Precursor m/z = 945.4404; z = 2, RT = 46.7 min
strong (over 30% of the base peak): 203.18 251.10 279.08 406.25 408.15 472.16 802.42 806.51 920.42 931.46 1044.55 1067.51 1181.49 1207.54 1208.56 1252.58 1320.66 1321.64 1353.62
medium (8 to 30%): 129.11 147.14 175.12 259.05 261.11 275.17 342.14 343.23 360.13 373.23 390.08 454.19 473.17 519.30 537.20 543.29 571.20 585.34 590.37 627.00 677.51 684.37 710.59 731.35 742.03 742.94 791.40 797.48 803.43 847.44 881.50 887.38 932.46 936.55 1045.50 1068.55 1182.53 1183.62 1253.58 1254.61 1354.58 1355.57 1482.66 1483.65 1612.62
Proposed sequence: FMEETANFESNAIMKK
Estimated confidence: firm
Lower-ranked matches: nothing close
PTMs: none | Calculated mass: 1888.8699 Da | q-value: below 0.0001 | Protein: Serine/threonine-protein kinase ATR (ATR, Q13535) | Organism: Homo sapiens | Observed mass: 1888.866 Da | Order not fixed by the main ion series: F1-M2, S10-N11
Interpreted peaks: 129.11: y1-H2O, 147.14: y1, 251.10: a2, 261.11: b2-H2O, 275.17: y2, 279.08: b2, 390.08: b3-H2O, 406.25: y3, 408.15: b3, 519.30: y4, 537.20: b4, 590.37: y5, 627.00: y11^2+, 677.51: y12^2+, 742.03: y13^2+, 791.40: y7, 797.48: y14-H2O^2+, 806.51: y14^2+, 920.42: y8, 936.55: precursor-H2O^2+, 1067.51: y9, 1068.55: y9 M+1, 1181.49: y10, 1182.53: y10 M+1, 1252.58: y11, 1253.58: y11 M+1, 1353.62: y12, 1354.58: y12 M+1, 1482.66: y13, 1483.65: y13 M+1

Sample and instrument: This sample is of Homo sapiens origin. Sample conditions: strain: HEK; material: cell lysate; extract: GFP-Trap immunoprecipitation, on-bead trypsin/LysC digest; time: 2 days after transfection. Proteolytic enzyme: trypsin. Setup: Orbitrap Fusion, HCD. Fragment m/z values are accurate only to about 0.5.